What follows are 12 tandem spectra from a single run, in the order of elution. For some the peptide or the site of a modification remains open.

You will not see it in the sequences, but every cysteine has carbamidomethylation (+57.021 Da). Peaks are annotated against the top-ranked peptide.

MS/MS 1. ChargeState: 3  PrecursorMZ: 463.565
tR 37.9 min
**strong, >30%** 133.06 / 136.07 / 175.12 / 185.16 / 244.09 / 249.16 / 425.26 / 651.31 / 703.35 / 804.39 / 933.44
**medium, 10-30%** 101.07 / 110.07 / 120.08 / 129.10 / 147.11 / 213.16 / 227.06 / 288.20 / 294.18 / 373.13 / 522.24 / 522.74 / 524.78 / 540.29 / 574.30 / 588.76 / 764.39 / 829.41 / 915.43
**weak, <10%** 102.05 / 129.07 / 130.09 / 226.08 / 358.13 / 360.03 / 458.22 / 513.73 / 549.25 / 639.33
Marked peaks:
immonium Q: 101.07
immonium E: 102.05
immonium H: 110.07
immonium Y: 136.07
y1: 175.12
a2: 185.16
b2: 213.16
int. N[+0.9840]Q: 244.09
y2: 288.20
int. N[+0.9840]QE: 373.13
y3: 425.26
y7-H2O^2: 458.22
y8-H2O^2: 522.24
y8-NH3^2: 522.74
y4: 540.29
y9^2: 588.76
y5: 703.35
y6: 804.39
y7-H2O: 915.43
y7: 933.44
What it could be:
1) VIN[+0.9840]QETYDHIR: moderate
2) VINQ[+0.9840]ETYDHIR: very weak
Positional isomers that this scan does not fully resolve.

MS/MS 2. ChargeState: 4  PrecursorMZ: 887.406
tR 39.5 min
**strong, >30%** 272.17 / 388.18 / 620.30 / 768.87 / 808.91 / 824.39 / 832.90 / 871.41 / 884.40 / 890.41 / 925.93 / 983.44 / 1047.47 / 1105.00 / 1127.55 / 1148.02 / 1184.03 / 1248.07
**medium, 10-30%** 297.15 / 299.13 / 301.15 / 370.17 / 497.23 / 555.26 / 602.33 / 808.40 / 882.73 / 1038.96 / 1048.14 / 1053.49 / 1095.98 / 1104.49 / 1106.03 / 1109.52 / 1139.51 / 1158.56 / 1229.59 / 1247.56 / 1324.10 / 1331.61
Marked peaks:
y2: 272.17
int. QPA: 297.15
b4: 301.15
b5-H2O: 370.17
b5: 388.18
int. PSSGPA: 497.23
y11^2: 620.30
y14^2: 768.87
y15-NH3^2: 824.39
y15^2: 832.90
y8: 871.41
b11: 884.40
y16^2: 890.41
y17^2: 925.93
y18^2: 983.44
y19-NH3^2: 1038.96
y19^2: 1047.47
y32^3: 1053.49
y20-NH3^2: 1095.98
y20^2: 1104.49
y20^2 M+1: 1105.00
b14: 1109.52
y21-NH3^2: 1139.51
y21^2: 1148.02
y24^2: 1247.56
y24^2 M+1: 1248.07
y26^2: 1331.61
What it could be:
1) ASAASPSSGPAPAGAASNQDADQPAEPRDPASSQEPR as its M+1 isotope: strong

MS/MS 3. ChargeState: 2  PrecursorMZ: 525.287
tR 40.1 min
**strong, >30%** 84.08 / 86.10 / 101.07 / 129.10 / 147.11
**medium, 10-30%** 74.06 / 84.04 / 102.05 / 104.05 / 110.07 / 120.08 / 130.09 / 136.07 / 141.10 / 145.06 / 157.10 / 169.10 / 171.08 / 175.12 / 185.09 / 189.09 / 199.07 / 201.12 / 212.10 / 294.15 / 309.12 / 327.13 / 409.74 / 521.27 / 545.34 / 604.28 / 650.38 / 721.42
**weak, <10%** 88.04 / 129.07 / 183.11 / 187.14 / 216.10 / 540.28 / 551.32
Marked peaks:
immonium T: 74.06
immonium E-H2O: 84.04
immonium L/I: 86.10
a1: 102.05
y1: 175.12
a2: 189.09
b2-H2O: 199.07
y5: 545.34
What it could be:
1) ESSSLTAVVR as its M+1 isotope: weak

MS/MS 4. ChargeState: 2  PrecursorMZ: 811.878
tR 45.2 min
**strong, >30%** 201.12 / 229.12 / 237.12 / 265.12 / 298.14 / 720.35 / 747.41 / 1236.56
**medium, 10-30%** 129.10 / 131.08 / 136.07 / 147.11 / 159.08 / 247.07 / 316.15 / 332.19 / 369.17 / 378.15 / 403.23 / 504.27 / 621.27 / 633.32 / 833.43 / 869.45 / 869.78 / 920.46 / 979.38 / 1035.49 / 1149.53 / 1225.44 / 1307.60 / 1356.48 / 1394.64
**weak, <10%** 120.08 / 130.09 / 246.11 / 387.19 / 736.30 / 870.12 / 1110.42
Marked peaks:
y1-H2O: 129.10
y1-NH3: 130.09
y1: 147.11
b3-H2O: 369.17
b3: 387.19
What it could be:
1) KEEDTVEETREEK as its M+1 isotope: very weak

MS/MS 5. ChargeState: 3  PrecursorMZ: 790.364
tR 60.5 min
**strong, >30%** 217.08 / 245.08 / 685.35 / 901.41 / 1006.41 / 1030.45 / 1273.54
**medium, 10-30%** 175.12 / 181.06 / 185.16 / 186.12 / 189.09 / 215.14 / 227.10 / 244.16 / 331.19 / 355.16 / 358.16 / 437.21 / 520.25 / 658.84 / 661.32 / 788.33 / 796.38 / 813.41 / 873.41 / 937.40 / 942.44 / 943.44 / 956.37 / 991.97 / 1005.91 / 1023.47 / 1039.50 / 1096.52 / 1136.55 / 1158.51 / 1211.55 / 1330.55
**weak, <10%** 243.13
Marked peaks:
a2: 189.09
int. LE-CO: 215.14
b2: 217.08
int. PE: 227.10
int. LE: 243.13
y2: 244.16
y3: 331.19
int. PEQ: 355.16
y9^2: 520.25
y6: 685.35
b7: 788.33
y7-NH3: 796.38
y7: 813.41
a8: 873.41
b8: 901.41
y8: 942.44
y8 M+1: 943.44
b9: 1030.45
y9: 1039.50
y10: 1096.52
b10: 1158.51
y11: 1211.55
b11: 1273.54
b12: 1330.55
What it could be:
1) SEGGRDWLEQDGPEQPEQSPK: very strong

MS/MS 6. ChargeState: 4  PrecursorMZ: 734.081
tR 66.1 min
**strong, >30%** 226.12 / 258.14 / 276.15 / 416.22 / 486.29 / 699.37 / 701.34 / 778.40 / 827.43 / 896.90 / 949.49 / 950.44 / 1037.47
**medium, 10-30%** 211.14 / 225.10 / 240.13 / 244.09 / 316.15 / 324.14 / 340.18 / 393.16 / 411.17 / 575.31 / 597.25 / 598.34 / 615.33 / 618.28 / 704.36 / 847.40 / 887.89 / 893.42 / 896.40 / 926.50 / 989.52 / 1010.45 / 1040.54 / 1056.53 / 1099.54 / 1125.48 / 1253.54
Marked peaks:
int. PI: 211.14
int. SH: 225.10
int. DQ: 244.09
y2-H2O: 258.14
y2: 276.15
int. HW: 324.14
int. EPI: 340.18
b3-H2O: 393.16
b3: 411.17
y4: 486.29
b4: 597.25
y5: 615.33
y6: 778.40
y16-H2O^2: 887.89
y7: 893.42
y16^2: 896.90
y8: 950.44
y9: 1037.47
y22-NH3^2: 1253.54
What it could be:
1) WSHWTNSNKPDKGDQN[+0.9840]SGDYEPIEK: very weak
2) WSHWTN[+0.9840]SNKPDKGDQNSGDYEPIEK: very weak
3) WSHWTNSN[+0.9840]KPDKGDQNSGDYEPIEK: very weak
4) WSHWTNSNKPDKGDQNSGDYEPIEK as its M+1 isotope: very weak

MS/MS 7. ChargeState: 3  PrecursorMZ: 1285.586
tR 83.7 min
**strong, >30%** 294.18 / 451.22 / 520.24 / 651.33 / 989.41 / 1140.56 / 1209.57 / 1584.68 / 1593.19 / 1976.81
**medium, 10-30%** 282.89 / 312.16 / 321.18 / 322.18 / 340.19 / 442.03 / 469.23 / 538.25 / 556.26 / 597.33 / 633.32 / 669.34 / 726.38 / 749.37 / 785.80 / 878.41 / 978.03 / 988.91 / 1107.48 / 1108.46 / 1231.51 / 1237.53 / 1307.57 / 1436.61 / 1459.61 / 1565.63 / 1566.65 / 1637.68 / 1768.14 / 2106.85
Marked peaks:
y3: 321.18
b3-H2O: 322.18
b3: 340.19
b4-H2O: 451.22
b4: 469.23
b5-H2O: 538.25
b5: 556.26
int. PAVSNK: 597.33
b6-H2O: 651.33
b6: 669.34
y7: 749.37
y8: 878.41
y18^2: 988.91
y18^2 M+1: 989.41
y10: 1107.48
y20-H2O^2: 1108.46
b22^2: 1209.57
y12: 1307.57
y13: 1436.61
y26^2: 1459.61
y14: 1565.63
y14 M+1: 1566.65
y29-NH3^2: 1584.68
y29^2: 1593.19
y18: 1976.81
What it could be:
1) EPIESIPAVSNKEPEQEPENAEEAENDEAEEVSSK as its M+1 isotope: strong

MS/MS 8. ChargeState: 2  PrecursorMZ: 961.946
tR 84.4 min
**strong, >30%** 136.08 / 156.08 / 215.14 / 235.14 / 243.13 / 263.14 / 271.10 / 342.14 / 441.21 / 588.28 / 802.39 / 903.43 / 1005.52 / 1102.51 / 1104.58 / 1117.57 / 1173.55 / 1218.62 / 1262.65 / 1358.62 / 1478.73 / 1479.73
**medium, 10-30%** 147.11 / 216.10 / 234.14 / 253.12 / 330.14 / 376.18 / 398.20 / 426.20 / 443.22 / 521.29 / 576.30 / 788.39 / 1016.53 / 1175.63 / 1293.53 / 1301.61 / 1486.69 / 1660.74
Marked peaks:
immonium Y: 136.08
y1: 156.08
int. SGA: 216.10
a2: 235.14
b2: 263.14
y2: 271.10
y3: 342.14
y4: 441.21
y5: 588.28
y7: 788.39
y10: 1102.51
y11: 1173.55
y13: 1301.61
y14: 1358.62
y16: 1486.69
y18: 1660.74
What it could be:
1) YVSSGAGGAAAQDSLFVADH: very strong

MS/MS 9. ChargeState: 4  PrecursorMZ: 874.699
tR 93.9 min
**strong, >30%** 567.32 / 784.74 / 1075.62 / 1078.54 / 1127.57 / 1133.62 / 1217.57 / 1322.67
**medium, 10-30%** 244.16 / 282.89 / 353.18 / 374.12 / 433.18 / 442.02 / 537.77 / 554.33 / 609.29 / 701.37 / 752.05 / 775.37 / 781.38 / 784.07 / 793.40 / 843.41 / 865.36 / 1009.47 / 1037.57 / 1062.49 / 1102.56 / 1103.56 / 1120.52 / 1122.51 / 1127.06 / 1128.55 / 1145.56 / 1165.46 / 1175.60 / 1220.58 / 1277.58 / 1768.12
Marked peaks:
y2: 244.16
b4: 353.18
y6: 554.33
y13^2: 567.32
b8: 775.37
y25^3: 784.07
y23^2: 1078.54
y24^2: 1127.06
y24^2 M+1: 1127.57
y13: 1133.62
b23^2: 1145.56
y25^2: 1175.60
What it could be:
1) APPSPPPMARAAPPPSYAPAPMHAPPSAVGAPAAAPK as its M+2 isotope: strong

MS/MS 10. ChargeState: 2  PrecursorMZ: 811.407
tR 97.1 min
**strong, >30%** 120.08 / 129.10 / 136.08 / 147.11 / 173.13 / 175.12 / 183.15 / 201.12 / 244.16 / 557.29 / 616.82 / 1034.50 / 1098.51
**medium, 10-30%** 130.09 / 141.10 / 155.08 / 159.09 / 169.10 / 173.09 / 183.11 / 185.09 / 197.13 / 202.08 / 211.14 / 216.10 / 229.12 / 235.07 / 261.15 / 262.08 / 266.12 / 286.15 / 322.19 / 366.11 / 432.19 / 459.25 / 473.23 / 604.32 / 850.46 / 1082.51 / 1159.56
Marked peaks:
immonium Y: 136.08
a2: 141.10
b2: 169.10
y1: 175.12
y5: 557.29
y12^2: 616.82
y8: 850.46
What it could be:
1) APYGPPMGPPVPPGMR as its M+1 isotope: moderate
2) SQRDREEALSQFR: very weak
Another sequence also explains some of the peaks.

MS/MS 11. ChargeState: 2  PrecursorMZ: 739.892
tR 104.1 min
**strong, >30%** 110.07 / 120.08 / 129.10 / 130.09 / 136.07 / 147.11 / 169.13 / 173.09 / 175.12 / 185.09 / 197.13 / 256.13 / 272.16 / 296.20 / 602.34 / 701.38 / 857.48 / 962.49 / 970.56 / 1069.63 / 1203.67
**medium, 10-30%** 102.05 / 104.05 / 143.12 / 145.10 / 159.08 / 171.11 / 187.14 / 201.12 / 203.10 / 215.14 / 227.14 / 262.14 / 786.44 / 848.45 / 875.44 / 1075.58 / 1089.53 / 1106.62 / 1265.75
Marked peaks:
immonium M: 104.05
immonium F: 120.08
y1-H2O: 129.10
y1-NH3: 130.09
a2: 145.10
y1: 147.11
b2: 173.09
b3: 272.16
y7: 701.38
y8: 848.45
y9: 962.49
y10: 1075.58
What it could be:
1) TAVMLNFPDAATVK as its M+1 isotope: very strong

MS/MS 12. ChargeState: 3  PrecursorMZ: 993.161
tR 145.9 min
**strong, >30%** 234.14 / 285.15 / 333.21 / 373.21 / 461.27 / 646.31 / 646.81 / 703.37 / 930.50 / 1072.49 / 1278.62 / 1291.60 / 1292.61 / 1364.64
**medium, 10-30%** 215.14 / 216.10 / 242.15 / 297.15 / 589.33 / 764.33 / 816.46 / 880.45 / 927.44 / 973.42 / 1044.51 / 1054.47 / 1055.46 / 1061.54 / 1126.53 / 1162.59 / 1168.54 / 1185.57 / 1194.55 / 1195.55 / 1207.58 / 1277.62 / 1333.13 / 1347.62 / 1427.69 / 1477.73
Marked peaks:
int. TI: 215.14
int. NT: 216.10
y2: 234.14
int. IQ: 242.15
b3: 285.15
y3: 333.21
y5: 461.27
y6: 589.33
y7: 703.37
y8: 816.46
y9: 930.50
b9: 973.42
y10-NH3: 1044.51
b10-H2O: 1054.47
b10-NH3: 1055.46
y10: 1061.54
b10: 1072.49
y11: 1162.59
b11-NH3: 1168.54
b11: 1185.57
y12: 1277.62
y12 M+1: 1278.62
y13-NH3: 1347.62
y13: 1364.64
y14: 1477.73
What it could be:
1) GNIQDQTTDVIVNTISDTMNLNQGAVSK as its M+1 isotope: very strong

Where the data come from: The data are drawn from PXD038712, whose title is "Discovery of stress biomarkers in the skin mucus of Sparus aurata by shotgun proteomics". Organism(s): Sparus aurata. Sample details: material: skin mucus; treatment: hypoxia. Digested with trypsin. The instrument used was Q Exactive.